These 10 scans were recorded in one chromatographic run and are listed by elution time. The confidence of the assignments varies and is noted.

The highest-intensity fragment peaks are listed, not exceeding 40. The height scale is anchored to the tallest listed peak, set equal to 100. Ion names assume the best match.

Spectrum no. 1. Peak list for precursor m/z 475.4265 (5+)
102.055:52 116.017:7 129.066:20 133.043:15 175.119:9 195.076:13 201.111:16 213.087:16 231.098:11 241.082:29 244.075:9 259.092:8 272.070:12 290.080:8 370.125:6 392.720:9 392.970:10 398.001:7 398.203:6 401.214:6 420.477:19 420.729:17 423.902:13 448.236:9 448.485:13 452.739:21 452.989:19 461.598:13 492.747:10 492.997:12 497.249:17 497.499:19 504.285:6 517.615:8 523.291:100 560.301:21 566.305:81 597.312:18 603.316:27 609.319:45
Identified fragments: none made
Proposed sequence: no confident match
Neutral mass: 2372.096 Da

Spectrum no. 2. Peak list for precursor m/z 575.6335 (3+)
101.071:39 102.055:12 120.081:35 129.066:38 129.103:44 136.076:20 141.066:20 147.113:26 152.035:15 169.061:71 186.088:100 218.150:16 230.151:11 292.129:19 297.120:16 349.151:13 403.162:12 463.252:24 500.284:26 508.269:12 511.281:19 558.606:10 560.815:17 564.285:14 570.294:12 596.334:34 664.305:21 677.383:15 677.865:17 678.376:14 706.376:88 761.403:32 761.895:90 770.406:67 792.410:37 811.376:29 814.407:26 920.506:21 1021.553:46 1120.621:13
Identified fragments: 147.113 = y1 +K, 218.150 = y2 +A, 463.252 = y5 +SSA, 677.383 = y7 +TI, 792.410 = y8 +D, 920.506 = y9 +K, 1021.553 = y10 +T, 511.281 = y10(2+), 1120.621 = y11 +V, 560.815 = y11(2+), 596.334 = y12(2+) +A, 677.865 = y13(2+) +Y, 706.376 = y14(2+) +G, 770.406 = y15(2+) +Q, 186.088 = b2 +GQ, 129.103 = y1-H2O, 761.403 = y15-H2O(2+), 761.895 = y15-NH3(2+), 169.061 = b2-NH3, 297.120 = b3-NH3, 230.151 = internal-TK, 292.129 = internal-GYA, 349.151 = internal-QGY, 101.071 = Q immonium, 136.076 = Y immonium
Proposed sequence: GQQGYAVTKDTISSAAK - 99%
Modified residues: none; Monoisotopic mass: 1723.8741 Da; Neutral mass: 1723.879 Da
Probably mixed in: QRESYFVDAQPQQK, charge 3, m/z 575.28; its peaks: 500.284 = y4, 664.305 = b5, 811.376 = b6, 814.407 = y7

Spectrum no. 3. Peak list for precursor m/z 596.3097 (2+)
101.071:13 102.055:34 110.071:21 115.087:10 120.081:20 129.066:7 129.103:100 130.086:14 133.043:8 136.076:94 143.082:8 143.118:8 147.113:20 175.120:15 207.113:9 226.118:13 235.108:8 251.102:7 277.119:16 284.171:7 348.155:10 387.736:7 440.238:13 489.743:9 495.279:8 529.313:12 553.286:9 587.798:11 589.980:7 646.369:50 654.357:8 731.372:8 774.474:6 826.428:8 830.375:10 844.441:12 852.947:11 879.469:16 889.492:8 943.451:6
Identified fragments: none made
Proposed sequence: unknown
Neutral mass: 1190.605 Da

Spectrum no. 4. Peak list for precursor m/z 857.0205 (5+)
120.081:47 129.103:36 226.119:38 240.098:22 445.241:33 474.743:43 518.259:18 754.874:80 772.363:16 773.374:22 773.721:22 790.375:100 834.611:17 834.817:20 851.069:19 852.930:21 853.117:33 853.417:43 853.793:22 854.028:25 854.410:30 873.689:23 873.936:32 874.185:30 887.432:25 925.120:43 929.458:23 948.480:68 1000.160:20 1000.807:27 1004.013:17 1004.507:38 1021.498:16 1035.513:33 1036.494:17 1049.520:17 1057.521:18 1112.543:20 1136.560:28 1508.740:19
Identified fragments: 445.241 = y4, 948.480 = y8, 474.743 = y8(2+), 1035.513 = y9 +S, 518.259 = y9(2+), 1136.560 = y10 +T, 1508.740 = y13 +PQF, 754.874 = y13(2+), 852.930 = y15(2+) +PV, 790.375 = b7, 887.432 = b8 +P, 1112.543 = b10 +PQ, 1004.507 = b18(2+), 925.120 = b25(3+), 1000.160 = b27(3+) +PQ, 129.103 = y1-H2O, 240.098 = b3-H2O, 772.363 = b7-H2O, 854.410 = b15-H2O(2+), 853.417 = prec-H2O(5+), 226.119 = internal-PQ, 120.081 = F immonium
Proposed sequence: [Acetyl]-ASGEQKFPPQQQQTQPGKEHAMTPVPQFTSPDYKPSNK - 90%
Modified residues: acetylation on the N-terminus; Monoisotopic mass: 4280.0597 Da; Neutral mass: 4280.066 Da

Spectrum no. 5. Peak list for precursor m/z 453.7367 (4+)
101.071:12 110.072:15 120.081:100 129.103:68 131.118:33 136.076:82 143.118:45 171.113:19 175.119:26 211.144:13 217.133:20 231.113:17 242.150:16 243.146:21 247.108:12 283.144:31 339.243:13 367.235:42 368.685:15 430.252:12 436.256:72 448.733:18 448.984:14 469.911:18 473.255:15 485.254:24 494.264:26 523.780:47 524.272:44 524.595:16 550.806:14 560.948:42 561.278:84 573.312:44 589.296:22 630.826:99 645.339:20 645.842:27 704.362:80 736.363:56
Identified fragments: 175.119 = y1 +R, 473.255 = y7(2+), 523.780 = y8(2+) +T, 573.312 = y9(2+) +V, 630.826 = y10(2+) +D, 704.362 = y11(2+) +F, 469.911 = y11(3+), 242.150 = b2 +LQ, 101.071 = Q immonium, 120.081 = F immonium, 136.076 = Y immonium
Proposed sequence: LQYFDVTKDRNWAR - 98%
Modified residues: none; Monoisotopic mass: 1810.9115 Da; Neutral mass: 1810.918 Da

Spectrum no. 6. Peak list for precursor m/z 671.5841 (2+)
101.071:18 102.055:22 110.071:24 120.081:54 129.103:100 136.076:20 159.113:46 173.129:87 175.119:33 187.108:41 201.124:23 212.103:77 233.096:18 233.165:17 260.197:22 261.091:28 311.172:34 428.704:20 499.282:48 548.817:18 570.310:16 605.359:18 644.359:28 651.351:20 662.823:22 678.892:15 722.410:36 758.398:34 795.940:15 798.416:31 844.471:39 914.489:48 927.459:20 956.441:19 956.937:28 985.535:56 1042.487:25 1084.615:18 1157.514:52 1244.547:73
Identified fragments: none made
Proposed sequence: not identified
Neutral mass: 1341.154 Da

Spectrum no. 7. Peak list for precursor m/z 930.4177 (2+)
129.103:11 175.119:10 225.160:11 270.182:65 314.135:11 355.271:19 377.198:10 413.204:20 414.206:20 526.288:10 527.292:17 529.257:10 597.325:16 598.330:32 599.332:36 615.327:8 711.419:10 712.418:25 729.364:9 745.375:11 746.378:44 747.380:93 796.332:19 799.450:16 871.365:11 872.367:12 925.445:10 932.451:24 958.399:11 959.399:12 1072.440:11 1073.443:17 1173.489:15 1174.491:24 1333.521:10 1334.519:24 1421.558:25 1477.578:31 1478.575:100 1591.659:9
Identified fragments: none made
Proposed sequence: no confident match
Neutral mass: 1858.821 Da

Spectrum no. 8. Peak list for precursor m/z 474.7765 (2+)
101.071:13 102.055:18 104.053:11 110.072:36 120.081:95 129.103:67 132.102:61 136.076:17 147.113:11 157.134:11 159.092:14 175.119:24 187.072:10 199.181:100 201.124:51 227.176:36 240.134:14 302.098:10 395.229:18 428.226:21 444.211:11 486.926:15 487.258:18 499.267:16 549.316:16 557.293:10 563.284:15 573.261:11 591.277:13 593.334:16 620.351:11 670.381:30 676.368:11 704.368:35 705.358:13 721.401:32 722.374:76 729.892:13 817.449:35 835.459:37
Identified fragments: 132.102 = y1 +L, 593.334 = y5, 722.374 = y6 +E, 835.459 = y7 +L, 227.176 = b2 +LL, 670.381 = b6, 817.449 = b7 +F, 704.368 = y6-H2O, 199.181 = a2, 187.072 = internal-DA, 444.211 = internal-EKDA, 102.055 = E immonium, 120.081 = F immonium
Proposed sequence: LLEKDAFL - 85%
Modified residues: none; Monoisotopic mass: 947.5328 Da; Neutral mass: 947.538 Da

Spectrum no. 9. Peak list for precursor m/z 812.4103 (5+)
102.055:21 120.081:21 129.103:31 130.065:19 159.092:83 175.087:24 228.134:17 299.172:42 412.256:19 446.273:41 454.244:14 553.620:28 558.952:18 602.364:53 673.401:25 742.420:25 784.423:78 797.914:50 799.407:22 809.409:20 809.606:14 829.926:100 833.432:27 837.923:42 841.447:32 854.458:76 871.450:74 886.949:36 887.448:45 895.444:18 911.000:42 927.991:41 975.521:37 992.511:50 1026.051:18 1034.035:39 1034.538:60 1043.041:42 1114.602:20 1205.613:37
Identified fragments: none made
Proposed sequence: unassigned
Neutral mass: 4057.015 Da

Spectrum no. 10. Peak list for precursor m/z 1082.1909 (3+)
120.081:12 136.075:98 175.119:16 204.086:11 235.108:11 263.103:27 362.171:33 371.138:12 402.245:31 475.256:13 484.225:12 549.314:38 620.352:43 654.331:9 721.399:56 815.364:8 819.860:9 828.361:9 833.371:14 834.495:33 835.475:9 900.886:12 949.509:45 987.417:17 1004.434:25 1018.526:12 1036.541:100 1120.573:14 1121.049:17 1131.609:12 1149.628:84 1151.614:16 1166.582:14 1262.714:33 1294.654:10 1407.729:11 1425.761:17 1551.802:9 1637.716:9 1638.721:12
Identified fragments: none made
Proposed sequence: not identified
Neutral mass: 3243.551 Da

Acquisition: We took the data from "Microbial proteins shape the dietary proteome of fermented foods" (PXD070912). Experimental condition: material: tempeh; extract: SDS lysate, S-Trap tryptic peptides. Digestion: trypsin. Measured on Orbitrap Exploris 480 (HCD).